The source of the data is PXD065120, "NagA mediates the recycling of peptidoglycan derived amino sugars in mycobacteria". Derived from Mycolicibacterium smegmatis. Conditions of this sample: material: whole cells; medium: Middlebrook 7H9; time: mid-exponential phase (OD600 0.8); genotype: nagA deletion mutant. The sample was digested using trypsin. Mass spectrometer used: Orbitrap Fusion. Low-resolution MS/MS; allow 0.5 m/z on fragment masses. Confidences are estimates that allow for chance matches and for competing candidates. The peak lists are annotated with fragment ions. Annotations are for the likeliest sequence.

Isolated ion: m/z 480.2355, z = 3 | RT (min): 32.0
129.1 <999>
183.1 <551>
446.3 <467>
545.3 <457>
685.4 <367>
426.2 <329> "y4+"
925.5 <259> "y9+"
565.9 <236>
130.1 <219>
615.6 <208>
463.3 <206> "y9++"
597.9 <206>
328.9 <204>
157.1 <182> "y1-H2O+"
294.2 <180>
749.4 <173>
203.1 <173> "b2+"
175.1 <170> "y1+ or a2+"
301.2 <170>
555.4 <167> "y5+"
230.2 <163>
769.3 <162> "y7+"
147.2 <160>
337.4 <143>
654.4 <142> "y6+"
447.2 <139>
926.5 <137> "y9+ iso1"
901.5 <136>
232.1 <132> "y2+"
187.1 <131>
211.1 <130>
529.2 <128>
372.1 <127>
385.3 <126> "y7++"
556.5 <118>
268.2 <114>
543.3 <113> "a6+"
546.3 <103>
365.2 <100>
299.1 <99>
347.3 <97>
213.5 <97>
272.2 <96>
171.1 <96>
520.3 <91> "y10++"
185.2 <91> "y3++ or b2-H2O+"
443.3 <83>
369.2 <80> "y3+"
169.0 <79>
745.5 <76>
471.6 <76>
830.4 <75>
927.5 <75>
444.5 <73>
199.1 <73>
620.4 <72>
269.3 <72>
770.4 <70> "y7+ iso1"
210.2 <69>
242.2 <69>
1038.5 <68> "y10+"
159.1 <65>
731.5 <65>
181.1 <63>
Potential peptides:
  SDTPIGVDVEGHGR [99%]
Monoisotopic mass: 1437.6848 Da
Cleavages seen: 9 of 13
Protein match: Linear gramicidin synthetase subunit D (mps2, Q3L891)
Position in protein: 871-884
Organism: Mycolicibacterium smegmatis
Residues whose order the peaks leave open: S1-D2, T3-P4, G6-V7, G13-R14